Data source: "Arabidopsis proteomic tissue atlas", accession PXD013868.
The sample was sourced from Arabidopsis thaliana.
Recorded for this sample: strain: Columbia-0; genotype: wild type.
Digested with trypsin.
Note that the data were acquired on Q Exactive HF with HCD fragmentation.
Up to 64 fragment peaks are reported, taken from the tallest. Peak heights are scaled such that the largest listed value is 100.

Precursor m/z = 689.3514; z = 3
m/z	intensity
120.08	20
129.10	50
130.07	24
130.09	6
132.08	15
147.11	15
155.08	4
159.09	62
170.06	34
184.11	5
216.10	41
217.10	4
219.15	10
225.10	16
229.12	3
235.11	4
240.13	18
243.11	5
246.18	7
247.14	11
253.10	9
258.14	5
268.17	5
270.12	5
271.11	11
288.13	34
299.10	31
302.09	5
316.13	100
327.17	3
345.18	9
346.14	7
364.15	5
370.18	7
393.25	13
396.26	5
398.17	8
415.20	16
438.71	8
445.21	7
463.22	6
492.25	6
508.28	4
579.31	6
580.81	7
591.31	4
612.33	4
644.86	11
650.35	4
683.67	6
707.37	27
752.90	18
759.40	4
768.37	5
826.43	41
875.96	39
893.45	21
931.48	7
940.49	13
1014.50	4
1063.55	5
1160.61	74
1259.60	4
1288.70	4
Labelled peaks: [(147.11, "y(1)"), (246.18, "y(2)"), (393.25, "y(3)"), (508.28, "y(4)"), (579.31, "y(5)"), (650.35, "y(6)"), (707.37, "y(7)"), (893.45, "y(8)"), (1063.55, "y(10)"), (1160.61, "y(11)"), (580.81, "y(11)++"), (1288.70, "y(12)"), (644.86, "y(12)++"), (752.90, "y(14)++"), (826.43, "y(15)++"), (875.96, "y(16)++"), (316.13, "b(2)"), (415.20, "b(3)"), (129.10, "y(1)-H2O"), (130.09, "y(1)-NH3"), (438.71, "y(8)-NH3++"), (931.48, "y(17)-H2O++"), (445.21, "b(7)-NH3++"), (288.13, "a(2)"), (683.67, "parent-NH3+++"), (155.08, "internal PG"), (219.15, "internal VF-CO"), (229.12, "internal EV"), (235.11, "internal FS"), (240.13, "internal EK-H2O"), (247.14, "internal VF"), (258.14, "internal EK"), (268.17, "internal PGI"), (327.17, "internal SEK-H2O"), (345.18, "internal SEK"), (346.14, "internal FSE-H2O"), (364.15, "internal FSE"), (396.26, "internal KPGI"), (463.22, "internal EVFS"), (492.25, "internal FSEK"), (120.08, "imm F"), (159.09, "imm W")]
Candidate peptides:
  WEVFSEKPGIWGAADFVK 99%
Elemental formula: C100H140N22O26 | Monoisotopic mass: 2065.0309 Da | Matched intensity: 73% | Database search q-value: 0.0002 | Precursor neutral mass: 2065.032 Da | Order not fixed by the main ion series: W1-E2, S5-E6, G9-I10